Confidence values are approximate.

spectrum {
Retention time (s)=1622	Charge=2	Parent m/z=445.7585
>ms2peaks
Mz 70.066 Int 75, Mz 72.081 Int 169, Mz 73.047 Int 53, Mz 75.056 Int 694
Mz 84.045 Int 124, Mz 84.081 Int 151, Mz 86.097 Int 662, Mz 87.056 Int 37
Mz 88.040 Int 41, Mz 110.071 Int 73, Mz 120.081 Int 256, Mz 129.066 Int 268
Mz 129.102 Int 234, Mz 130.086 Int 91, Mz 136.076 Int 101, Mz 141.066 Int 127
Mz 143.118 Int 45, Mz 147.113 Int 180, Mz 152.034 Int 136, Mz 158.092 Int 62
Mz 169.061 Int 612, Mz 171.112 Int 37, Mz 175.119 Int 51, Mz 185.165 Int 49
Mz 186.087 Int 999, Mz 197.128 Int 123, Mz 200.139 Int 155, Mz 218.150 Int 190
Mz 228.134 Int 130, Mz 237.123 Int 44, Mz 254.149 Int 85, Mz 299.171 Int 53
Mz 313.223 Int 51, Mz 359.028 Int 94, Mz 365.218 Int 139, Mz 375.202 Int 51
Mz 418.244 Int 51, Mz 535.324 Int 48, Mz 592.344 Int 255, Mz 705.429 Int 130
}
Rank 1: GQLGGLFAK
Probability correct: 0.99
Also possible: nothing close
Modified residues: none | Mass error: +0.3 ppm | Backbone bonds with an ion: 6 of 8 | Taxon: Aliivibrio salmonicida | Order taken from the database: G1-Q2, G5-L6
Peaks accounted for:
mz,ion
84.045,Imm-Q-17
84.081,Imm-K-17
86.097,Imm-L/I
120.081,Imm-F
129.102,y1-18
130.086,y1-17
143.118,internal-LG-28
147.113,y1
158.092,a2
169.061,b2-17
171.112,internal-LG
186.087,b2
200.139,y2-18
218.150,y2
228.134,internal-LGG
299.171,b3
365.218,y3
375.202,internal-GGLF
535.324,y5
592.344,y6
705.429,y7

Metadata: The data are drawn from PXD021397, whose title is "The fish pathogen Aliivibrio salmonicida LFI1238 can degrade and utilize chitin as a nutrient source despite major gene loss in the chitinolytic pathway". Species sampled: Aliivibrio salmonicida LFI1238. Proteins were cut into peptides with trypsin. Fragment spectra were generated by HCD and measured on Q Exactive.